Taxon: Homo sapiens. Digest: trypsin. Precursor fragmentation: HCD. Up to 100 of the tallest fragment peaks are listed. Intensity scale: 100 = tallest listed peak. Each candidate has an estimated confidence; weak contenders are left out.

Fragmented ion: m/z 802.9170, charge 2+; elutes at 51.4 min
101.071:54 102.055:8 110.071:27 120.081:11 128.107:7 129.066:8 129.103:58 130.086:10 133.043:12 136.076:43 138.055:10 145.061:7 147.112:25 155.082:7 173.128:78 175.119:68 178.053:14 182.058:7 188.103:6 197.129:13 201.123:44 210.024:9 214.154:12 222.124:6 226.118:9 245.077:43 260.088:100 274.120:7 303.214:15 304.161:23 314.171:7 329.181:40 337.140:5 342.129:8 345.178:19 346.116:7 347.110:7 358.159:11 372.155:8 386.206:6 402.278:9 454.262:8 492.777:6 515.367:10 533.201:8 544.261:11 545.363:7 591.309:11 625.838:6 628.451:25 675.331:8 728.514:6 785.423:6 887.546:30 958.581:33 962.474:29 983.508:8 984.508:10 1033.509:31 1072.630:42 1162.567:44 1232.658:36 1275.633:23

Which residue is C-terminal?
Arginine, i.e. R.

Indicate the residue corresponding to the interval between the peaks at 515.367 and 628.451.
The residue matching the gap of 113.084 is leucine or isoleucine (L/I), residue mass 113.084.

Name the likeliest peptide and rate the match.
SGDIC[Carbamidomethyl]NAC[Carbamidomethyl]VLLVKR
Est. probability: 99%
Other possibilities: none close

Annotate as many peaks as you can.
175.119: y1 +R | 303.214: y2 +K | 402.278: y3 +V | 515.367: y4 +L | 628.451: y5 +L | 887.546: y7 +C[Carbamidomethyl]V | 958.581: y8 +A | 1072.630: y9 +N | 1232.658: y10 +C[Carbamidomethyl] | 145.061: b2 +SG | 260.088: b3 +D | 533.201: b5 +IC[Carbamidomethyl] | 346.116: internal C[Carbamidomethyl]NA | 133.043: immonium C(cam)